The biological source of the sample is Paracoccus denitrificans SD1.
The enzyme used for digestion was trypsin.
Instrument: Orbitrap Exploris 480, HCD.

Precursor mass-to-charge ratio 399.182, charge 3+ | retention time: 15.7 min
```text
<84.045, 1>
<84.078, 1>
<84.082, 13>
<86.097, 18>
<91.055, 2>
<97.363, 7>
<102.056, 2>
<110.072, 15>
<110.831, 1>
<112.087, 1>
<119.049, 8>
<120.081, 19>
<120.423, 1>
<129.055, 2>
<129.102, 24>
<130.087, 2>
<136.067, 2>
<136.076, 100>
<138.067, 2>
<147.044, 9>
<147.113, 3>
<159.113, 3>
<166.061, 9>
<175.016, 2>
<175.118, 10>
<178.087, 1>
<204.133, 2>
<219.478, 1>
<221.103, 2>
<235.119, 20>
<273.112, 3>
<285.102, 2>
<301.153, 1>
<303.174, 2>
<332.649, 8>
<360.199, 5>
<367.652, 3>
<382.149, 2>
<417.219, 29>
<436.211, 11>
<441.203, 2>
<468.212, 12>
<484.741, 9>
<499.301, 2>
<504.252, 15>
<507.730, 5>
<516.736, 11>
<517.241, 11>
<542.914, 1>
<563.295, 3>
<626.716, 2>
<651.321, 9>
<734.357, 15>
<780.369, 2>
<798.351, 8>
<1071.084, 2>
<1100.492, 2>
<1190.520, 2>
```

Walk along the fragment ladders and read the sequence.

From precursor m/z 399.182 and charge 3+, the neutral mass comes to 1194.524 Da.

With water plus a proton (19.018) as the starting point, the y ladder from the C-terminus reads:
y1 175.118: +156.100 = R
y2 303.174: +128.056 = Q
y3 360.199: +57.025 = G
y4 417.219: +57.020 = G
y5 504.252: +87.033 = S
y6 651.321: +147.069 = F
y7 798.351: +147.030 = M(+15.99)
Interval from the last y ion to the full peptide (MH+): 397.18 = a gap of unknown composition

So far the sequence reads <397.18>M(+15.99)FSGGQR, with masses in place of the unread parts.

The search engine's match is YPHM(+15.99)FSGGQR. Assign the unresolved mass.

- YPH: calculated 397.175, observed 397.18
Peptide mass: 1194.524 Da (calculated).

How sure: high
Peak assignments:
  136.076 Imm-Y
  417.219 y4
  235.119 int PH
  120.081 Imm-F
  110.072 Imm-H
  734.357 y7-CH4SO
  504.252 y5
  468.212 y8++
  517.241 y9++ isotope
  436.211 y8-CH4SO++
  516.736 y9++
  175.118 y1
  651.321 y6
  798.351 y7
  360.199 y3
  507.730 y9-H2O++
  273.112 b4++
  285.102 int HM(+15.99)
  303.174 y2
  112.087 Imm-R-NH3
  84.045 Imm-Q-NH3